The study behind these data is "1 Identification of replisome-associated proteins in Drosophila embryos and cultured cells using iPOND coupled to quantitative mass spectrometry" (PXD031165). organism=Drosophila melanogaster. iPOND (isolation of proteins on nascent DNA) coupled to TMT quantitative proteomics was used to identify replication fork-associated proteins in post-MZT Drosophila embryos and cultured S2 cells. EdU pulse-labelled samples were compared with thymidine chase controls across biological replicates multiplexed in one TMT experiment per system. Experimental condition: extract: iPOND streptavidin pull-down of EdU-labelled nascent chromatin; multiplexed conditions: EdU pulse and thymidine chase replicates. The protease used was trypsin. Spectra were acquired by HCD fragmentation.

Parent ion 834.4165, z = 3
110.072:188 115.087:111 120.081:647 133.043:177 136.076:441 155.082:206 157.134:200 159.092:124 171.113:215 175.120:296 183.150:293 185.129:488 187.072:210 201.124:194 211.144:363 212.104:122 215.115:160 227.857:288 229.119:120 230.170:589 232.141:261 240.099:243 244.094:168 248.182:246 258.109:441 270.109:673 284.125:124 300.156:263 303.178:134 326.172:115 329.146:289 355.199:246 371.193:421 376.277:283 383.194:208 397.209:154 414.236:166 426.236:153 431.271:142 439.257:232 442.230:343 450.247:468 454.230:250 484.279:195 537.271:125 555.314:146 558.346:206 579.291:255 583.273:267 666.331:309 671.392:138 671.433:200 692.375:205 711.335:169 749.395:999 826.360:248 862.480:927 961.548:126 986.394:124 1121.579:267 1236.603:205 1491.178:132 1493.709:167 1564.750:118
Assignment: LAADALPGDLAEQDC(cam)VLGLEFAGR
Certainty: near certain
Modified residues: carbamidomethylation on C15; Chemical formula: C108H173N29O37S; Precursor mass error: +0.4 ppm; Bonds covered: 17 of 23; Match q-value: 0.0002; Observed mass: 2500.228 Da
Annotated peaks:
110.072 188 none
115.087 111 none
120.081 647 immonium F
133.043 177 immonium C(cam)
136.076 441 none
155.082 206 internal-PG
157.134 200 a2
159.092 124 none
171.113 215 internal-LG
175.120 296 y1
183.150 293 internal-LP-28
185.129 488 b2
187.072 210 internal-AD
201.124 194 internal-DL-28
211.144 363 internal-LP
212.104 122 none
215.115 160 y2-17
227.857 288 none
229.119 120 internal-DL
230.170 589 none
232.141 261 y2
240.099 243 internal-EQ-18
244.094 168 internal-QD
248.182 246 none
258.109 441 internal-EQ
270.109 673 internal-PGD
284.125 124 none
300.156 263 internal-DAL
303.178 134 y3
326.172 115 none
329.146 289 internal-AEQ
355.199 246 none
371.193 421 b4
376.277 283 none
383.194 208 internal-LPGD
397.209 154 internal-DALP
414.236 166 a5
426.236 153 none
431.271 142 none
439.257 232 none
442.230 343 b5
450.247 468 y4
454.230 250 internal-PGDLA
484.279 195 none
537.271 125 none
555.314 146 b6
558.346 206 none
579.291 255 y5
583.273 267 internal-PGDLAE
666.331 309 none
671.392 138 none
671.433 200 none
692.375 205 y6
711.335 169 none
749.395 999 y7
826.360 248 none
862.480 927 y8
961.548 126 y9
986.394 124 none
1121.579 267 y10
1236.603 205 y11
1491.178 132 none
1493.709 167 y13
1564.750 118 y14